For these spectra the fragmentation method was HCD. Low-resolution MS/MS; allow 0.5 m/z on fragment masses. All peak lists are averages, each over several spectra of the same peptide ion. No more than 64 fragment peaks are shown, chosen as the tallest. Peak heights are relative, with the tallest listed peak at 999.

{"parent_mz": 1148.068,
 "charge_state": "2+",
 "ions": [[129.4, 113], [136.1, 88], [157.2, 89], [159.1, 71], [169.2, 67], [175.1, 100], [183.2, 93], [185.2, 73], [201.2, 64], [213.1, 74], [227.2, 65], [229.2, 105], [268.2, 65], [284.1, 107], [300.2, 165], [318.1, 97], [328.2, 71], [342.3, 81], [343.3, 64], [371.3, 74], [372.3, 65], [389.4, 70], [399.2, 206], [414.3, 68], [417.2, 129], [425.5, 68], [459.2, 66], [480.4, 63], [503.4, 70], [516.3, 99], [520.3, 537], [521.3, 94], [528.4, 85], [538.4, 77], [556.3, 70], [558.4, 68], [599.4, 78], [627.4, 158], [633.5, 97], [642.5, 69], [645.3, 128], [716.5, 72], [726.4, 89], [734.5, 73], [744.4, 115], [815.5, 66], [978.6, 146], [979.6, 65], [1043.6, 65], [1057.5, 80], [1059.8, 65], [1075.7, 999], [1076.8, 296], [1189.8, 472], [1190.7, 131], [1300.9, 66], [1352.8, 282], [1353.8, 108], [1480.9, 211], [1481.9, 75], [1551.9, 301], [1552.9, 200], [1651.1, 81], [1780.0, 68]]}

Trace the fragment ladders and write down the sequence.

Precursor (2+) at m/z 1148.068: neutral mass 2294.121 Da.

y series (read from the C-terminus; start 19.018, water plus a proton):
y1 175.1: +156.1 = R
y ion 520.3: +345.2 = a gap (residues unknown)
y ion 633.5: +113.2 = L/I
y ion 734.5: +101.0 = T
y ion 978.6: +244.1 = a mass that would fit D + E, or F + P, or L/I + M, or M(+15.99) + P
y ion 1075.7: +97.1 = P
y ion 1189.8: +114.1 = N
y ion 1352.8: +163.0 = Y
y ion 1480.9: +128.1 = K/Q
y ion 1551.9: +71.0 = A
y ion 1651.1: +99.2 = V
y ion 1780.0: +128.9 = E
The whole peptide (MH+) lies 515.1 above the last y ion, matching a gap (residues unknown)

b series (read from the N-terminus; start 1.007, a proton):
b ion 318.1: +317.1 = a mass that would fit M + W
b ion 417.2: +99.1 = V
b ion 516.3: +99.1 = V
b ion 645.3: +129.0 = E
b ion 744.4: +99.1 = V
b ion 815.5: +71.1 = A

So far the sequence reads [317.1 Da]VVEVA(K/Q)YNP[244.1 Da]TL[345.2 Da]R, with masses in place of the unread parts. Mass does not tell L from I, so L stands for either.

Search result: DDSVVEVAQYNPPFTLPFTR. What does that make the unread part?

Gap 317.1 -> DDS (317.086)
Gap 244.1 -> PF (244.121)
Gap 345.2 -> PFT (345.169)
Its calculated mass is 2294.122 Da, and the precursor gives 2294.121.

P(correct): 99%
Ions assigned:
175.1 y1
520.3 y4
633.5 y5
734.5 y6
978.6 y8
1075.7 y9
1189.8 y10
1352.8 y11
1480.9 y12
1551.9 y13
1651.1 y14
1780.0 y15
318.1 b3
417.2 b4
516.3 b5
645.3 b6
744.4 b7
815.5 b8
157.2 y1-H2O
503.4 y4-NH3
213.1 b2-H2O
300.2 b3-H2O
399.2 b4-H2O
627.4 b6-H2O
726.4 b7-H2O
389.4 a4
136.1 imm Y
521.3 y4 iso1
979.6 y8 iso1
1076.8 y9 iso1
1190.7 y10 iso1
1353.8 y11 iso1
1481.9 y12 iso1
1552.9 y13 iso1